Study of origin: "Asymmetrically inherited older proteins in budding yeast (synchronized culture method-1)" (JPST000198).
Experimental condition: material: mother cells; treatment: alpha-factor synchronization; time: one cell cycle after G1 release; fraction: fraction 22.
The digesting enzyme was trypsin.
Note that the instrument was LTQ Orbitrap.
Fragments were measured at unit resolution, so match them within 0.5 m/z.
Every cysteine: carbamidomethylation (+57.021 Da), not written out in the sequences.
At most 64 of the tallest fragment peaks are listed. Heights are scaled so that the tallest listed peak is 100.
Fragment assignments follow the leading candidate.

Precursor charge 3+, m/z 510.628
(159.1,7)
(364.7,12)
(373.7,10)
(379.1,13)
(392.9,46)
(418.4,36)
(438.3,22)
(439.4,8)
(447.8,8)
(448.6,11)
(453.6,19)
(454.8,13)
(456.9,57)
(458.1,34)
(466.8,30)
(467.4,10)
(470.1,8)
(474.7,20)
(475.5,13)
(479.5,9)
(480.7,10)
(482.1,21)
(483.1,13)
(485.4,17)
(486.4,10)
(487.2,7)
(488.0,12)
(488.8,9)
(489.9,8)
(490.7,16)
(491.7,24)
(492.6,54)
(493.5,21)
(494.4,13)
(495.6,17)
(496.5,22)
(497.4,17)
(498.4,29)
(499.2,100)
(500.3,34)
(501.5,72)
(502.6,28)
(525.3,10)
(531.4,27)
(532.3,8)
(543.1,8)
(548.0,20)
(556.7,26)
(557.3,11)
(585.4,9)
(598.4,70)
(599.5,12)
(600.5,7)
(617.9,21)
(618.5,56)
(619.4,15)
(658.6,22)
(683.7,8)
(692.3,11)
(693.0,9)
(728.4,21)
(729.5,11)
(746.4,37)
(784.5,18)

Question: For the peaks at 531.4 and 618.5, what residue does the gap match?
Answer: A gap of 87.1 fits serine (S), residue mass 87.0.

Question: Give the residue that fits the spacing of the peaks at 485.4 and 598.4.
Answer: The peaks are 113.0 apart, matching leucine or isoleucine (L/I) with residue mass 113.1.

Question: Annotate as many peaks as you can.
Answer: 418.4 [y4]; 531.4 [y5]; 618.5 [y6]; 746.4 [y7]; 373.7 [y7++]; 466.8 [y8++]; 485.4 [b4]; 598.4 [b5]; 784.5 [b6]; 392.9 [b6++]; 456.9 [b7++]; 585.4 [b10++]; 447.8 [b7-H2O++]; 548.0 [b9-H2O++]; 159.1 [W immonium]; 532.3 [y5 isotope]; 599.5 [b5 isotope]; 619.4 [y6 isotope]

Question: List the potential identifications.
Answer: KNLEIWQSLGTLK
Confidence in the match: 99%

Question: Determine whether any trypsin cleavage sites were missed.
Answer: Cleavage was missed after K1, for a total of 1.

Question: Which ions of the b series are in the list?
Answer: b4, b5, b6, b7 and b10.